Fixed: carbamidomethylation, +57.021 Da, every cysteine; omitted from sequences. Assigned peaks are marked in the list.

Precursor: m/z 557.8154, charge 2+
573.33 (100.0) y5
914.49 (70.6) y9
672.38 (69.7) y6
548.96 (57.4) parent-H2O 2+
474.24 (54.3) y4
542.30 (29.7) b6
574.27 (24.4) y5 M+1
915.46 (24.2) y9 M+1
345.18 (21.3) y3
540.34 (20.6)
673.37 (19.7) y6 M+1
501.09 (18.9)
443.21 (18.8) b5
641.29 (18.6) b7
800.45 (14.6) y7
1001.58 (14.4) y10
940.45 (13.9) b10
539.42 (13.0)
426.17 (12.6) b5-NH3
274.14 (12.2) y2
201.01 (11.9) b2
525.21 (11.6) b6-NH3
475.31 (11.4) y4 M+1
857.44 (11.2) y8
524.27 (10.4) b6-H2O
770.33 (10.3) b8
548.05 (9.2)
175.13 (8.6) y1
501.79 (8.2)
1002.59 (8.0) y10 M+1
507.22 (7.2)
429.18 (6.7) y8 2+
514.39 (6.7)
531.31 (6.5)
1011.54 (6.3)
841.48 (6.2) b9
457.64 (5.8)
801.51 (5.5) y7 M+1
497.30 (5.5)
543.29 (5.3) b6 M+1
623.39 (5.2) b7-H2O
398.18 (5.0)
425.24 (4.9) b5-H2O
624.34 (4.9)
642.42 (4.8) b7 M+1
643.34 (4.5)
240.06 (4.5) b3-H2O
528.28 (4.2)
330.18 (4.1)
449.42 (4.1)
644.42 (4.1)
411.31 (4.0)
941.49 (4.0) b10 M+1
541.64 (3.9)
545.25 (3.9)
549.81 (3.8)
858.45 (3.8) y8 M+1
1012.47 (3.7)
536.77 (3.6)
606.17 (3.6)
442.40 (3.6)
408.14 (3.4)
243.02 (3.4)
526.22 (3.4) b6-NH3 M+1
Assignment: LSGGQVVEAVR (99%)
Modifications: none
Theoretical neutral mass: 1113.6142 Da
Species: Mycobacterium tuberculosis
Residues whose order the peaks leave open: none

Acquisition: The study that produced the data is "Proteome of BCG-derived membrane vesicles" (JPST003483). Taxonomy: Mycobacterium tuberculosis variant bovis BCG. Conditions of this sample: strain: BCG; material: membrane vesicles; extract: SDS-PAGE in-gel tryptic digest. Proteins were proteolysed with trypsin. Data acquired on LTQ Orbitrap Velos Pro. Fragment m/z values are accurate only to about 0.5.